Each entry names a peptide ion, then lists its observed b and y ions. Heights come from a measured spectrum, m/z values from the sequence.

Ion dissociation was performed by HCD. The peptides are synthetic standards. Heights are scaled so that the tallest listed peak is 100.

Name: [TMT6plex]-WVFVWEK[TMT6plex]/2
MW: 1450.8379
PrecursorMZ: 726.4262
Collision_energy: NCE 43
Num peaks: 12
376.276 57 y1
416.250 100 b1
505.318 30 y2
515.318 62 b2
662.386 51 b3
691.398 37 y3
761.455 20 b4
790.466 12 y4
937.534 10 y5
947.534 3 b5
1036.603 6 y6
1076.577 2 b6

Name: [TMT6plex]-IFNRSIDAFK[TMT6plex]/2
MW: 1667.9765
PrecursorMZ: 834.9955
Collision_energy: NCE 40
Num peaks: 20
343.254 40 b1
376.276 59 y1
490.323 17 b2
523.344 19 y2
533.316 4 y7++
538.309 14 b7++
573.827 3 b8++
590.338 3 y8++
594.381 71 y3
604.366 14 b3
709.408 13 y4
760.467 15 b4
822.492 6 y5
847.499 7 b5
909.524 13 y6
960.583 6 b6
1075.610 100 b7
1146.647 6 b8
1293.715 4 b9
1326.737 5 y9

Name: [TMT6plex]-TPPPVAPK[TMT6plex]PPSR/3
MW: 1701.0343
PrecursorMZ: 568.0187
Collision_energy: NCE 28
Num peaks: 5
331.218 60 b1
455.787 40 y6++
623.900 20 b8++
637.893 20 y10++
686.419 100 y11++

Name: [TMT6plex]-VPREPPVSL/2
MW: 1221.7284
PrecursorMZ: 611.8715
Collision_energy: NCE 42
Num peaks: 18
132.102 16 y1
219.134 26 y2
329.239 100 b1
356.221 25 b4++
399.229 21 y7++
404.748 31 b5++
415.255 12 y4
453.274 44 b6++
502.808 14 b7++
512.308 75 y5
546.324 10 b8++
582.393 10 b3
711.435 11 b4
797.452 1 y7
808.488 2 b5
894.504 45 y8
905.541 2 b6
1004.609 2 b7

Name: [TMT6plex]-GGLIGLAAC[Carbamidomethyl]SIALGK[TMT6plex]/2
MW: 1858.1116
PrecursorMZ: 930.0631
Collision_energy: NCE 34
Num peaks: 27
287.192 11 b1
344.213 30 b2
376.276 35 y1
433.297 78 y2
457.297 100 b3
546.381 47 y3
570.381 67 b4
617.418 60 y4
627.403 69 b5
730.502 14 y5
740.487 60 b6
811.524 54 b7
817.534 20 y6
882.561 34 b8
977.565 29 y7
1042.592 23 b9
1048.602 32 y8
1119.639 40 y9
1129.624 35 b10
1232.723 9 y10
1242.708 25 b11
1289.745 45 y11
1313.745 31 b12
1402.829 15 y12
1426.829 15 b13
1483.850 7 b14
1572.934 4 y14

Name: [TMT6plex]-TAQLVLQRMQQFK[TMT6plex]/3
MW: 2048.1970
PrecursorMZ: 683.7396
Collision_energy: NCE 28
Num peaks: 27
331.218 39 b1
376.276 73 y1
402.255 24 b2
523.344 45 y2
530.314 55 b3
533.805 9 y6++
570.359 30 b8++
597.834 9 y7++
635.879 9 b9++
643.398 73 b4
651.403 39 y3
654.376 18 y8++
699.908 9 b10++
703.911 21 y9++
742.466 82 b5
760.453 24 y10++
763.937 15 b11++
779.461 30 y4
824.482 39 y11++
837.472 15 b12++
855.550 36 b6
860.000 58 y12++
910.502 100 y5
983.609 12 b7
1194.661 3 y7
1307.745 6 y8
1406.814 3 y9

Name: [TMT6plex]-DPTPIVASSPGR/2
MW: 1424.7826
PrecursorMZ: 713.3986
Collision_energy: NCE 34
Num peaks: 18
175.119 7 y1
329.193 8 y3
345.197 100 b1
416.225 3 y4
442.250 5 b2
503.257 3 y5
543.298 13 b3
574.294 5 y6
673.363 5 y7
753.434 9 b5
786.447 1 y8
852.503 5 b6
883.500 13 y9
923.540 3 b7
984.547 2 y10
1010.572 2 b8
1081.600 44 y11
1097.604 4 b9

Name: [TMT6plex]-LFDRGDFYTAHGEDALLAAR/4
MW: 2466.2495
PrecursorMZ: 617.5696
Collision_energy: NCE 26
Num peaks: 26
175.119 13 y1
317.193 17 y3
381.229 7 b4++
430.277 31 y4
467.253 20 b6++
518.263 45 b11+++
526.778 34 y10++
537.270 37 b12+++
543.361 24 y5
562.296 4 y11++
580.284 64 b13+++
605.350 13 b3
618.627 80 b14+++
621.643 18 y17+++
622.319 10 b8++
642.306 78 b15+++
672.843 15 b9++
680.000 29 b16+++
708.361 100 b10++
717.695 6 b17+++
729.425 28 y7
741.374 6 b18+++
767.886 12 y14++
776.891 13 b11++
858.468 10 y8
915.489 54 y9

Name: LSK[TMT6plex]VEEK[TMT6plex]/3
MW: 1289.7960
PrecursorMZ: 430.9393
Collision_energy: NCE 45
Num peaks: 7
201.123 20 b2
376.276 100 y1
505.318 68 y2
558.381 31 b3
589.363 4 y6++
634.361 42 y3
733.429 10 y4

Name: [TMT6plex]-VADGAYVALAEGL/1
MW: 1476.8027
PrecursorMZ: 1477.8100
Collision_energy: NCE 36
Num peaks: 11
329.239 40 b1
400.276 21 b2
515.303 84 b3
572.324 37 b4
643.361 93 b5
806.425 100 b6
905.493 61 b7
976.530 54 b8
1089.614 13 b9
1160.651 4 b10
1289.694 2 b11